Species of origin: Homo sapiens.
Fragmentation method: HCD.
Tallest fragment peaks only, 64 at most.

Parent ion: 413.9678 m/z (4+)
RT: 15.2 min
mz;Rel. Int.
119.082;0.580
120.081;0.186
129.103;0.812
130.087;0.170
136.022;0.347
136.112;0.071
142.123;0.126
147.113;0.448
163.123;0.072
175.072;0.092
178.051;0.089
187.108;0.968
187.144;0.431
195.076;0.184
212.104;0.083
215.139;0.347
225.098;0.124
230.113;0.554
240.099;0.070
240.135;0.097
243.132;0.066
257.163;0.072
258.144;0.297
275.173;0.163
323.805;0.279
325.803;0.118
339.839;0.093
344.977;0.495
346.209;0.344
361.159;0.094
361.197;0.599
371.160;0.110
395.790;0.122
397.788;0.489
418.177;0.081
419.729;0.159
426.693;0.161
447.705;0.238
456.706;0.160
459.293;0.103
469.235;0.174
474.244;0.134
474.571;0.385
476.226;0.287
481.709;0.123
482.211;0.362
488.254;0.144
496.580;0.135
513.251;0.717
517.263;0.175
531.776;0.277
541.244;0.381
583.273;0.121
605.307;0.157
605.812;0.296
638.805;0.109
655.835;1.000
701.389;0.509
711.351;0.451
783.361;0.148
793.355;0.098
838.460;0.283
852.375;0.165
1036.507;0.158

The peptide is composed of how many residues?
14 amino acid residues.

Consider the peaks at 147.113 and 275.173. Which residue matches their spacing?
The interval measures 128.060 and matches glutamine (Q), residue mass 128.059.

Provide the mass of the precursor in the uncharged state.
Neutral mass = 4 × (m/z − 1.00728) = 1651.842 Da.

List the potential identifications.
ITQTFSHHNQLAQK (confidence 0.99)

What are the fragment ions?
y11++: 655.835
y1-H2O: 129.103
y6: 701.389
y12-NH3++: 711.351
y1: 147.113
a2: 187.144
b2: 215.139
y3: 346.209
y2-NH3: 258.144
y7: 838.460
y9++: 531.776
immonium F: 120.081
y1-NH3: 130.087
y2: 275.173
y7++: 419.729
y10++: 605.307
y8++: 488.254
y4: 459.293
y2-H2O: 257.163

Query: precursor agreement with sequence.
Using the theoretical m/z of 413.9680, one obtains an error of -0.6 ppm.

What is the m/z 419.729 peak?
mz=419.729; ion=y7++; description=the last 7 residues (HNQLAQK), charge 2+

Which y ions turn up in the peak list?
y1, y2, y3, y4, y6, y7, y8, y9, y10 and y11.

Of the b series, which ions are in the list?
b2.